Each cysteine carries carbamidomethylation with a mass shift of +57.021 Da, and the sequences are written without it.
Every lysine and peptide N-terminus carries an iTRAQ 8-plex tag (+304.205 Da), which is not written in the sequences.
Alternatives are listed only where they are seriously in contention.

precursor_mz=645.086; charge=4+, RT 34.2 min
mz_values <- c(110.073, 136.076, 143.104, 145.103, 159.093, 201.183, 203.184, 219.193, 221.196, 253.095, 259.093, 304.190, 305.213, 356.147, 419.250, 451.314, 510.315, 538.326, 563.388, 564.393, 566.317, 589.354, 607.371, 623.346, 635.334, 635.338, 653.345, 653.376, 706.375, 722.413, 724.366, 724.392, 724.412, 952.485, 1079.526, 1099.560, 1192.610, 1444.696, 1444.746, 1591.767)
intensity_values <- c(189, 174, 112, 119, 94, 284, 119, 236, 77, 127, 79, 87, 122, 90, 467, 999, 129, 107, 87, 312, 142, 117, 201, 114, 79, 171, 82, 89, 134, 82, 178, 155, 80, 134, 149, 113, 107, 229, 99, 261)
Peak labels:
- 451.314: y1
- 419.250: b1
- 564.393: y2
- 1591.767: b11
- 1444.696: b10
- 110.073: imm. H
- 136.076: imm. Y
- 635.338: b3-H2O
- 724.392: b4
- 1079.526: b7
- 566.317: b2
- 706.375: b4-H2O
- 305.213: whole tag
- 538.326: a2
- 1192.610: b8
- 653.345: b3
- 259.093: internal EE
Candidate: NFSAPEEIHDFYSTALK
Confidence: 0.99
Modifications: only the fixed ones | Elemental formula: C104[13C]14H177N27[15N]2O35 | Explained intensity: 58% | Backbone bonds with an ion: 10 of 16 | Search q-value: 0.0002 | Measured neutral mass: 2576.315 Da

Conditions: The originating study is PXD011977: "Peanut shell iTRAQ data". Origin (species): Arachis hypogaea. Recorded for this sample: run type: fraction series; material: shell; extract: high-pH reversed-phase peptide fraction; itraq channels: mixed treatment conditions. The digesting enzyme was trypsin. Analysis was carried out on TripleTOF 5600.